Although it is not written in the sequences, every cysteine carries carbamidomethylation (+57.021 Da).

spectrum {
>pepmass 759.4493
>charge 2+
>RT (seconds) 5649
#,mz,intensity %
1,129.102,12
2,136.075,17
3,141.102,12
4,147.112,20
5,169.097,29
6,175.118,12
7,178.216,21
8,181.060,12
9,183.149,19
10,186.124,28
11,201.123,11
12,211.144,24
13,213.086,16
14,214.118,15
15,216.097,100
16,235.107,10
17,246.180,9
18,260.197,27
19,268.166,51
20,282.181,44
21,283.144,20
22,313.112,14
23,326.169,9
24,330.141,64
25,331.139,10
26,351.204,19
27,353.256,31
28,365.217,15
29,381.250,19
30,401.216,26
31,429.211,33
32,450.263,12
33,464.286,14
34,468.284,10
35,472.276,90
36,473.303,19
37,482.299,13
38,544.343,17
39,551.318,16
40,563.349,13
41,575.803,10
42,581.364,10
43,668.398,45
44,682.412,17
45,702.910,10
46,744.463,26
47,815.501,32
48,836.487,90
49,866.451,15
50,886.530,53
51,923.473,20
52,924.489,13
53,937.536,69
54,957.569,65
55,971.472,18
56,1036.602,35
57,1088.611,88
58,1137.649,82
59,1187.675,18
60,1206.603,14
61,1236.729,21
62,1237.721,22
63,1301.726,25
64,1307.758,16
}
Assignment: LPAVTVTPAPVPDIK (prob. 0.99)
Modified residues: none
Chemical formula: C71H120N16O20
Precursor mass error: -1.6 ppm
Intensity explained: 47%
Backbone bonds with an ion: 11 of 14
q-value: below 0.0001
Protein's organism: Homo sapiens
Neutral mass: 1516.884 Da
Order not shown by the fragments: P8-A9, P10-V11, P12-D13
What each peak is: 129.102 = y(1)-H2O, 147.112 = y(1), 183.149 = a(2), 211.144 = b(2), 260.197 = y(2), 268.166 = int. PAV, 282.181 = b(3), 326.169 = int. PDI, 353.256 = a(4), 365.217 = int. PAPV, 381.250 = b(4), 464.286 = b(5)-H2O, 468.284 = int. PAVTV, 472.276 = y(4), 482.299 = b(5), 563.349 = b(6)-H2O, 581.364 = b(6), 668.398 = y(6), 682.412 = b(7), 702.910 = y(14)²⁺, 836.487 = y(8), 937.536 = y(9), 1036.602 = y(10), 1137.649 = y(11), 1236.729 = y(12), 1237.721 = y(12)+i, 1307.758 = y(13)
Likely interfering peptide: SQNVMAAASIANIVK [z=2] - 216.097 = b(2), 246.180 = y(2), 330.141 = b(3), 429.211 = b(4), 544.343 = y(5), 744.463 = y(7), 815.501 = y(8), 886.530 = y(9), 957.569 = y(10), 1088.611 = y(11), 1187.675 = y(12), 1301.726 = y(13)

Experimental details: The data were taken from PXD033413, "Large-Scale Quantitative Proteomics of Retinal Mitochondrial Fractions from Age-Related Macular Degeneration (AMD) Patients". The sample derives from Homo sapiens. Sample details: material: retinal pigment epithelium, organelle-enriched fraction; clinical group: no AMD (Minnesota Grading System stage 1). Digestion: trypsin. The spectra were recorded on Orbitrap Fusion Lumos.